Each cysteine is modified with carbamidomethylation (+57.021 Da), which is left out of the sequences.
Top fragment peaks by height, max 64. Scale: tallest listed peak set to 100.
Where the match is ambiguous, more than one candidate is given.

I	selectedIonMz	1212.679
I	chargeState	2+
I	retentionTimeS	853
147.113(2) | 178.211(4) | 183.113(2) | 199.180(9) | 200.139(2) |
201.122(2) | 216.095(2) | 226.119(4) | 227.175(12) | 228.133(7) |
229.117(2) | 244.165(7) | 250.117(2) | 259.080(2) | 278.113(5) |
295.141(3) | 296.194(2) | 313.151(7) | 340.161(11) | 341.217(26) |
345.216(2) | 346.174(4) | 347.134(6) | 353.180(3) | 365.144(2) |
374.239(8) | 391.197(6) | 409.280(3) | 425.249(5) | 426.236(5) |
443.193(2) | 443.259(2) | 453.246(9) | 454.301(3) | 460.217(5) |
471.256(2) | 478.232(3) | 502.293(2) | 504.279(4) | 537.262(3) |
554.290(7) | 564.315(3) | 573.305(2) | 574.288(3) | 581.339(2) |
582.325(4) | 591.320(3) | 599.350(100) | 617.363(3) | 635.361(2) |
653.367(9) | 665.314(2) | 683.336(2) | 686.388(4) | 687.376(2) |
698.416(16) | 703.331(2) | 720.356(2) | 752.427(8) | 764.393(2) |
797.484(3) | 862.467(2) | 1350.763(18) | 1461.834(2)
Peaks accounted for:
y1	147.11
y3	374.24
y4	502.29
y5	599.35
y6	698.42
y7	797.48
y12	1350.76
b2	227.18
b4	454.30
b5	617.36
y5-17	582.33
b6-18	686.39
b6-17	687.38
a2	199.18
int. SL-18	183.11
int. IN-28	200.14
int. SL	201.12
int. QP	226.12
int. IN	228.13
int. NY-28	250.12
int. NY	278.11
int. QPS-18	295.14
int. VVP	296.19
int. QPS	313.15
int. PQN	340.16
int. IIN	341.22
int. NYS-18	347.13
int. NYS	365.14
int. INY	391.20
int. PSQL	426.24
int. PQNL	453.25
int. IINY	504.28
int. PSQLQ	554.29
Hits:
#1 IIINYSLEQPSQLQVVPQNLK, firm
Chemical formula: C110H182N28O33
Intensity explained: 75%
Cleavages seen: 10 of 20
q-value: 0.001
Observed mass: 2423.343 Da
Stretches of unproven order: I3-N4, S6-Q9, P10-Q14, N19-L20

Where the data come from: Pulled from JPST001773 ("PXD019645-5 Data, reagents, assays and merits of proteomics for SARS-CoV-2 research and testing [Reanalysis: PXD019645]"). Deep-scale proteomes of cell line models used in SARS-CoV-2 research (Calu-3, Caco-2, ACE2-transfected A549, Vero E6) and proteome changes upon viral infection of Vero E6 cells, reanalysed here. The peptides come from proteins digested with trypsin. The mass spectrometer used for acquisition was Orbitrap Fusion Lumos.